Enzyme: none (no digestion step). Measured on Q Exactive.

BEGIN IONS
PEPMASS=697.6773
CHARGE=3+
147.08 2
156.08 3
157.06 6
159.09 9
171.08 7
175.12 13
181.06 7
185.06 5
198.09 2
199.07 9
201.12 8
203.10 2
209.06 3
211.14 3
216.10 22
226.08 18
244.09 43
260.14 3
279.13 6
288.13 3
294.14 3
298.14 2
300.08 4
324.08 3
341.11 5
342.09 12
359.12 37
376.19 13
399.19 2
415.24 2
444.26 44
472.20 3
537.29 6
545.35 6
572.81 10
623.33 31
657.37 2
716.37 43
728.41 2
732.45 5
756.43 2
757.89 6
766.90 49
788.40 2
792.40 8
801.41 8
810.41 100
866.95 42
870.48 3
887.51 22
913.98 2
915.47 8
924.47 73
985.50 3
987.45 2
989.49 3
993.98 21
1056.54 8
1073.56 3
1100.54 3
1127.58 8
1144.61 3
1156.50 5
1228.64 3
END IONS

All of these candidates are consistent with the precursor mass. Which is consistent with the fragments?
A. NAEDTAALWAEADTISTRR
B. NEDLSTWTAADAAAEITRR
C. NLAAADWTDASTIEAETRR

B: NEDLSTWTAADAAAEITRR. For the b and y ions, the match counts are 1 for A, 17 for B and 1 for C.

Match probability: 99%
What each peak is:
m/z 159.09: immonium W
m/z 175.12: y1+
m/z 201.12: internal LS
m/z 216.10: a2+
m/z 226.08: b2-H2O+
m/z 244.09: b2+
m/z 260.14: internal TW-CO
m/z 288.13: internal TW
m/z 341.11: b3-H2O+
m/z 342.09: b3-NH3+
m/z 359.12: b3+
m/z 415.24: y3-NH3+
m/z 444.26: y8++
m/z 472.20: b4+
m/z 537.29: y10++
m/z 545.35: y4+
m/z 572.81: y11++
m/z 623.33: y12++
m/z 657.37: y5-NH3+
m/z 716.37: y13++
m/z 728.41: y6-NH3+
m/z 757.89: y14-H2O++
m/z 766.90: y14++
m/z 801.41: y15-H2O++
m/z 810.41: y15++
m/z 866.95: y16++
m/z 870.48: y8-NH3+
m/z 887.51: y8+
m/z 915.47: y17-H2O++
m/z 924.47: y17++
m/z 985.50: y9-NH3+
m/z 1056.54: y10-NH3+
m/z 1073.56: y10+
m/z 1127.58: y11-NH3+
m/z 1144.61: y11+
m/z 1228.64: y12-NH3+